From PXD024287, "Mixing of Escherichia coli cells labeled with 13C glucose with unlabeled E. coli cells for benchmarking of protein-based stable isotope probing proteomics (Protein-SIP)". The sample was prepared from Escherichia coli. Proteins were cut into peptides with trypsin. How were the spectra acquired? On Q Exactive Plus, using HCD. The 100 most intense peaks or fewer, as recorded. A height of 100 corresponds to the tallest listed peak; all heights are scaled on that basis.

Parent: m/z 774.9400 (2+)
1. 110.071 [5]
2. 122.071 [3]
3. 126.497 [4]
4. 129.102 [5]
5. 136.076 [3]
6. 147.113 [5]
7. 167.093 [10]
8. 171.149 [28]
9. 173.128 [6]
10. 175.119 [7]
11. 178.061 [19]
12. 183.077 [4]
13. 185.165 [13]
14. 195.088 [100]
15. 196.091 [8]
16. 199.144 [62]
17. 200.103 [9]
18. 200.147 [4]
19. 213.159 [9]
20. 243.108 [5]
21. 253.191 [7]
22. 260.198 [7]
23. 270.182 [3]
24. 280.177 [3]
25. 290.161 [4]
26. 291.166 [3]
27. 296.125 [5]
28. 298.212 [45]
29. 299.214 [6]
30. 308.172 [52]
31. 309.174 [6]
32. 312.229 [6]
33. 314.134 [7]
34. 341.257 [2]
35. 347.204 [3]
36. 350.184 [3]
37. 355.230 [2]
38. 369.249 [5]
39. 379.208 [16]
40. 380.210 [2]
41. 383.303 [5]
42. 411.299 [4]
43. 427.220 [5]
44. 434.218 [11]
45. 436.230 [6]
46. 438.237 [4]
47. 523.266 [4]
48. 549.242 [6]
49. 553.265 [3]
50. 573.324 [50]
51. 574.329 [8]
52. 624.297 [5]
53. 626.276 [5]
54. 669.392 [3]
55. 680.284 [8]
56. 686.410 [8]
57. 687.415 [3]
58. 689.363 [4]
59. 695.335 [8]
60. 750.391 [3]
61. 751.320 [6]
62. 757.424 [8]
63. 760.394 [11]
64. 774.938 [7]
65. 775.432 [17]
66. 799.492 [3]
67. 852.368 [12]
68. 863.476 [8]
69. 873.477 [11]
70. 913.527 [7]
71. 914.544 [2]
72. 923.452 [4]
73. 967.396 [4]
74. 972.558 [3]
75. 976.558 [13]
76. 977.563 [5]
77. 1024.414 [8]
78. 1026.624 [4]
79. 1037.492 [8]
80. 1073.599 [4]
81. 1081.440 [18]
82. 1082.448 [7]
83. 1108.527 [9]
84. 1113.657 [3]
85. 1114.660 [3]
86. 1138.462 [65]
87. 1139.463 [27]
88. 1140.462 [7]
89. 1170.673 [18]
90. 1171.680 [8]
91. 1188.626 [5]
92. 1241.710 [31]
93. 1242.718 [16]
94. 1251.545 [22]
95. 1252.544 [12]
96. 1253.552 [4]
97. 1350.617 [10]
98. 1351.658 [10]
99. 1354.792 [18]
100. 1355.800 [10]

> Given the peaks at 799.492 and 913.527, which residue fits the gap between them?
For a gap of 114.035, the match is asparagine (N), with residue mass 114.043.

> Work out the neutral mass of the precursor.
1547.865 Da; that is (m/z − 1.00728) times 2.

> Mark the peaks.
147.113 -> y_1 +K, 260.198 -> y_2 +I, 573.324 -> y_5 +PSE, 686.410 -> y_6 +L, 799.492 -> y_7 +L, 913.527 -> y_8 +N, 1026.624 -> y_9 +I, 1113.657 -> y_10 +S, 1170.673 -> y_11 +G, 1241.710 -> y_12 +A, 1354.792 -> y_13 +I, 195.088 -> b_2 +GH, 308.172 -> b_3 +I, 379.208 -> b_4 +A, 436.230 -> b_5 +G, 523.266 -> b_6 +S, 750.391 -> b_8 +IN, 863.476 -> b_9 +L, 976.558 -> b_10 +L, 1073.599 -> b_11 +P, 129.102 -> y_1-H2O, 290.161 -> b_3-H2O, 167.093 -> a_2, 280.177 -> a_3, 774.938 -> precursor(2+), 296.125 -> int(PSE-H2O), 314.134 -> int(PSE), 427.220 -> int(LPSE), 110.071 -> imm. H, 196.091 -> b_2 isotope, 309.174 -> b_3 isotope, 380.210 -> b_4 isotope, 574.329 -> y_5 isotope, 687.415 -> y_6 isotope, 977.563 -> b_10 isotope, 1114.660 -> y_10 isotope, 1171.680 -> y_11 isotope, 1242.718 -> y_12 isotope, 1355.800 -> y_13 isotope

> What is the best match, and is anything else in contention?
* GHIAGSINLLPSEIK (99%)
Probable second peptide in the scan: VVVLGGGDTAMDC(+57.02)VR, charge 2, m/z 774.88; its peaks: 175.119 -> y_1, 199.144 -> b_2, 298.212 -> b_3, 411.299 -> b_4, 434.218 -> y_3, 549.242 -> y_4, 680.284 -> y_5, 751.320 -> y_6, 852.368 -> y_7, 967.396 -> y_8, 1024.414 -> y_9, 1081.440 -> y_10, 1138.462 -> y_11, 1251.545 -> y_12, 1350.617 -> y_13